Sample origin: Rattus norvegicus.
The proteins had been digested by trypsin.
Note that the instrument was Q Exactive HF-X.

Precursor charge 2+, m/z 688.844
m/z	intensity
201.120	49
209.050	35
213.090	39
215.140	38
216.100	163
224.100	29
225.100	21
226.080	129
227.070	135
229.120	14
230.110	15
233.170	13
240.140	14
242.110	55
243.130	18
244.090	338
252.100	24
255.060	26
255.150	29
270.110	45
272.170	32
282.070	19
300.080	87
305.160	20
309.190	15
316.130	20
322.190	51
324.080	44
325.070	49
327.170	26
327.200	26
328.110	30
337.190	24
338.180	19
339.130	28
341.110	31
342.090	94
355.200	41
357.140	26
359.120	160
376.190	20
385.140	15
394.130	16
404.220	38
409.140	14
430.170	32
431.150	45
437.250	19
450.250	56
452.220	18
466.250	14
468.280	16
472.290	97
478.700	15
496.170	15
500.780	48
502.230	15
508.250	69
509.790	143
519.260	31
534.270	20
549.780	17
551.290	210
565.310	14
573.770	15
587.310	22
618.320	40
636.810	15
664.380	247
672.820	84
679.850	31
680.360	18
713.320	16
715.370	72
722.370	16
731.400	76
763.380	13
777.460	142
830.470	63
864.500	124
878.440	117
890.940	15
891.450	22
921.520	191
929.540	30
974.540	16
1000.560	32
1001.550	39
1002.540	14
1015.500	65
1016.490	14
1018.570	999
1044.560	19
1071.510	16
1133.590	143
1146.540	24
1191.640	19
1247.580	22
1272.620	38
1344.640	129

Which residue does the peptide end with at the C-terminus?
Residue: arginine (R).

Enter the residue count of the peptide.
It contains 12 residues.

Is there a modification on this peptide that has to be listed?
Nope.

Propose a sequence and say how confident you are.
NEDPGSLLTQFR
Reliability: 99%
Also possible: none found

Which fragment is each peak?
213.090 is internal DP | 215.140 is internal LT | 216.100 is a2 | 226.080 is b2-H2O | 227.070 is b2-NH3 | 244.090 is b2 | 270.110 is internal DPG | 305.160 is y2-NH3 | 322.190 is y2 | 341.110 is b3-H2O | 342.090 is b3-NH3 | 355.200 is internal PGSL | 357.140 is internal DPGS | 359.120 is b3 | 450.250 is y3 | 468.280 is internal PGSLL | 496.170 is b5-NH3 | 500.780 is y9-H2O^2+ | 509.790 is y9^2+ | 534.270 is y4-NH3 | 551.290 is y4 | 664.380 is y5 | 679.850 is p-H2O^2+ | 713.320 is b7 | 777.460 is y6 | 864.500 is y7 | 921.520 is y8 | 1000.560 is y9-H2O | 1001.550 is y9-NH3 | 1018.570 is y9 | 1133.590 is y10

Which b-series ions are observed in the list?
b2, b3 and b7.

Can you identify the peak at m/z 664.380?
Ion y5 is the peak at m/z 664.380: the last 5 residues (LTQFR), charge 1+.

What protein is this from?
Amino acid transporter heavy chain SLC3A2 (Slc3a2, Q794F9), residues 407 to 418.